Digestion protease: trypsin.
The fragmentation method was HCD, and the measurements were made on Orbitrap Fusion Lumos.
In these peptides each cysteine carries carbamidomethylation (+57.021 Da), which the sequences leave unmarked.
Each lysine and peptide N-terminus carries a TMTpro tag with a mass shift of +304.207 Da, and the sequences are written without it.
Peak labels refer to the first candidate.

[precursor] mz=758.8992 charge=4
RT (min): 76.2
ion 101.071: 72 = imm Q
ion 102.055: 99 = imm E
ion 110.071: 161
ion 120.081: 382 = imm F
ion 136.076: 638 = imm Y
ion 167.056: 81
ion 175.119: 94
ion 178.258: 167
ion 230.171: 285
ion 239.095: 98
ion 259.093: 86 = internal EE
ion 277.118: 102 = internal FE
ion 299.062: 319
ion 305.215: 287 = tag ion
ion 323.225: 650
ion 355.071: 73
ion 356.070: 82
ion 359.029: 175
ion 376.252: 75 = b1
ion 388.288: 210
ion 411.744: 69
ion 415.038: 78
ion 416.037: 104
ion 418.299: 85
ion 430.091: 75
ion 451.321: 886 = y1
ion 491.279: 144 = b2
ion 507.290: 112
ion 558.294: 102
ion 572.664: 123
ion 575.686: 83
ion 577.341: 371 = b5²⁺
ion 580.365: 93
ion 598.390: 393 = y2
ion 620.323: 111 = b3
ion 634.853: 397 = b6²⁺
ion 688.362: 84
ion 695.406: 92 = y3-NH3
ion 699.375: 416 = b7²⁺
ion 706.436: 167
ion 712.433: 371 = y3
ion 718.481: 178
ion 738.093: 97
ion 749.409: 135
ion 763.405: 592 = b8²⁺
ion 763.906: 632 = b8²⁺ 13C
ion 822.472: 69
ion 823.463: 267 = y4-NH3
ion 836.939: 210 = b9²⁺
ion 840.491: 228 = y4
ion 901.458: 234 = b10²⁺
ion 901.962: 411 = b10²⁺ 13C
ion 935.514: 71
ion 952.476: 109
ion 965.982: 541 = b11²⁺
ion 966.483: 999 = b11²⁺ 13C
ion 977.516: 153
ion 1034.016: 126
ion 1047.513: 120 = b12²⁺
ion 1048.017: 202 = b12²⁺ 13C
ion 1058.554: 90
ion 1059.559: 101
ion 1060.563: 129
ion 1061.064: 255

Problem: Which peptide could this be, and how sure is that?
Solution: ADETKDEQFEEYVQNFK
Confidence: confident

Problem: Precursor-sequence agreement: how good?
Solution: Expected m/z 758.8972; deviation +2.7 ppm.

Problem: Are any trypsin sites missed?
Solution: 1, C-terminal to K5.

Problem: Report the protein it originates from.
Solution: Amphiphysin (Amph, Q7TQF7), residues 31 to 47.